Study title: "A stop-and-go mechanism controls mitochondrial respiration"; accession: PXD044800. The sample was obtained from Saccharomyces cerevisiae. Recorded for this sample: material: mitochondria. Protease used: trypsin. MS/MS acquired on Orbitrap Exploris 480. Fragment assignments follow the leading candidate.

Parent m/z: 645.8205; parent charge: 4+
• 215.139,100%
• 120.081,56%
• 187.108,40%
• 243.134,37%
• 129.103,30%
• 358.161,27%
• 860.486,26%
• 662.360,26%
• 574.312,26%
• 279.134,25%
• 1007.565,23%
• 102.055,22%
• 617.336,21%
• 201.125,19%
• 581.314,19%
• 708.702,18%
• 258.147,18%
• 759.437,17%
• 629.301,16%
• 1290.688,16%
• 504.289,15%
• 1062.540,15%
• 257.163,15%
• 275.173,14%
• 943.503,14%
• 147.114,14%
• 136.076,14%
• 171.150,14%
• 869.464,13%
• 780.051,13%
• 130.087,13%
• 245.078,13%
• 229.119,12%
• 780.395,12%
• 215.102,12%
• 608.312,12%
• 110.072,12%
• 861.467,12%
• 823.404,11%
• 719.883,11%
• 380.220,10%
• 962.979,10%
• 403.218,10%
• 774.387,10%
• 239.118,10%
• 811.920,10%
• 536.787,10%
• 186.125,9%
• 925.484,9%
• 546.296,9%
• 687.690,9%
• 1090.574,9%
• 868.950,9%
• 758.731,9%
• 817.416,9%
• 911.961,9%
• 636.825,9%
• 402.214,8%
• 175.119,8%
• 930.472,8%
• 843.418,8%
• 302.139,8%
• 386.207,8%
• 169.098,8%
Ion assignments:
  147.114 y1 +K
  275.173 y2 +Q
  574.312 y5 +AVE
  759.437 y6 +K(cam)
  380.220 y6++
  860.486 y7 +T
  1007.565 y8 +F
  504.289 y8++
  617.336 y10++ +PE
  1290.688 y11 +G
  843.418 y14++ +M(ox)TF
  911.961 y15++ +H
  1062.540 y18++ +SIT
  708.702 y18+++
  780.051 y20+++ +DV
  243.134 b2 +LE
  358.161 b3 +D
  129.103 y1-H2O
  130.087 y1-NH3
  257.163 y2-H2O
  258.147 y2-NH3
  386.207 y3-H2O
  608.312 y10-H2O++
  636.825 y11-H2O++
  215.139 a2
  169.098 int. VS-H2O
  187.108 int. VS
  201.125 int. SI
  215.102 int. DV
  229.119 int. VE
  245.078 int. ED
  302.139 int. DVS
  102.055 immonium E
  110.072 immonium H
  120.081 immonium F
First choice: LEDVSITHM(ox)TFGPEFTK(cam)AVEQK, probable
Elemental formula: C114H178N28O38S
Theoretical neutral mass: 2579.2578 Da
Protein: Prohibitin-1 (PHB1, P40961)
Location: 167-188
Observed mass: 2579.253 Da